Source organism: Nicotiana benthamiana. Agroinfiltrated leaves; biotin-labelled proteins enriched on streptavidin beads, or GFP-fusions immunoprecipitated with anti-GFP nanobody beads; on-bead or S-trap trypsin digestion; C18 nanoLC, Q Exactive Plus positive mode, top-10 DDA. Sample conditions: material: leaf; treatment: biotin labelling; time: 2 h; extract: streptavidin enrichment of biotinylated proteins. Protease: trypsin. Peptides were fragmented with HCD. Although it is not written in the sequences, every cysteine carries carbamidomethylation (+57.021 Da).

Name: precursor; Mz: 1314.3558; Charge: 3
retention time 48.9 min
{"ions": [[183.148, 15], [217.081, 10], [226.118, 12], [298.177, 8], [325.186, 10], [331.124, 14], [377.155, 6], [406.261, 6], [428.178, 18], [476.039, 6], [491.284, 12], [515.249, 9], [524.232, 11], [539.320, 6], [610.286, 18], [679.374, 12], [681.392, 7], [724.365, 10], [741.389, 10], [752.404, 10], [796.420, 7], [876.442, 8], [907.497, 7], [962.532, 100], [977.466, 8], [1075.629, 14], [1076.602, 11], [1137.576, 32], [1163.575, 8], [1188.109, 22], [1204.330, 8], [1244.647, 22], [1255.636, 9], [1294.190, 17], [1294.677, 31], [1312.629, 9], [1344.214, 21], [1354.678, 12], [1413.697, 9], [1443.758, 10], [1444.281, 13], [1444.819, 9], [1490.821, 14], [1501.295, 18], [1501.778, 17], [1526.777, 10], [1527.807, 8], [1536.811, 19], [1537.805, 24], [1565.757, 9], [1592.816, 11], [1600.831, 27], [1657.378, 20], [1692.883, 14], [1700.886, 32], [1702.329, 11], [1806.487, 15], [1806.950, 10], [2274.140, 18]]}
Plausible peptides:
1) SENPISLQADSLVVLTPDQDKEATSNLLPINFSGLSK | almost certain
Mods: none; Chemical formula: C172H282N44O61; Mass error: +3.5 ppm; Intensity explained: 61%; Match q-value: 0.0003; Order not shown by the fragments: S1-E2, S11-L12, P17-A23, T24-L27, P29-I30, N31-F32, S33-K37
Identified fragments: 217.081 -> b(2), 298.177 -> int(PIS), 325.186 -> int(NPI), 331.124 -> b(3), 428.178 -> b(4), 491.284 -> y(5), 524.232 -> b(5)-NH3, 539.320 -> int(PISLQ), 610.286 -> b(6)-H2O, 724.365 -> b(7)-NH3, 741.389 -> b(7), 752.404 -> y(7), 962.532 -> y(9), 1075.629 -> y(10), 1137.576 -> y(21) 2+, 1188.109 -> y(22) 2+, 1244.647 -> y(23) 2+, 1255.636 -> b(12), 1294.190 -> y(24) 2+, 1354.678 -> b(13), 1443.758 -> y(27) 2+, 1490.821 -> y(14), 1501.295 -> y(28) 2+, 1527.807 -> y(29)-H2O 2+, 1536.811 -> y(29) 2+, 1600.831 -> y(30) 2+, 1657.378 -> y(31) 2+, 1700.886 -> y(32) 2+, 2274.140 -> y(21)